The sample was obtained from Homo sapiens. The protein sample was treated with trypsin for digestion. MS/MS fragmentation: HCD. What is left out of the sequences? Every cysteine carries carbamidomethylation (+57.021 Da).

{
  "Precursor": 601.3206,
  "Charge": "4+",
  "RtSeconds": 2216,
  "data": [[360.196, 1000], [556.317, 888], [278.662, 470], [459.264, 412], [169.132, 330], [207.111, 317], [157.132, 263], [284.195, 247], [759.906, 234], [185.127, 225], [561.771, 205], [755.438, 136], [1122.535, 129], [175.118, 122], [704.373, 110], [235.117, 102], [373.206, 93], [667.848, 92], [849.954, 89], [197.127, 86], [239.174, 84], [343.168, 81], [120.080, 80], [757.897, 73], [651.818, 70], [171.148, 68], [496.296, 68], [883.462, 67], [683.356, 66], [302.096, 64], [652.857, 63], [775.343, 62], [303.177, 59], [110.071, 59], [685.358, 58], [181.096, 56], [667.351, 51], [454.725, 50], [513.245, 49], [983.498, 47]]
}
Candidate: ALVLPHIASHHQVDPTEPVGGAR as its M+1 isotope
Assignment confidence: strong
PTMs: none | Molecular formula: C106H169N33O31 | Bond coverage: 10 of 22 | From protein: Retrotransposon-derived protein PEG10 (PEG10, Q86TG7) | Species: Homo sapiens | Precursor neutral mass: 2401.253 Da (M+1 peak) | Order not fixed by the main ion series: A1-L2, L4-Q12, V13-D14, P15-T16, G21-A22
Fragment assignments: 110.071 -> H immonium | 157.132 -> a2 | 169.132 -> int. PV-CO | 175.118 -> y1 | 185.127 -> b2 | 197.127 -> int. PV | 235.117 -> int. PH | 278.662 -> y6^2+ | 284.195 -> b3 | 303.177 -> y3 | 343.168 -> y4-NH3 | 360.196 -> y4 | 459.264 -> y5 | 556.317 -> y6 | 652.857 -> b12^2+ | 667.351 -> y7-H2O | 685.358 -> y7 | 759.906 -> b14^2+ | 849.954 -> b16-H2O^2+ | 883.462 -> y9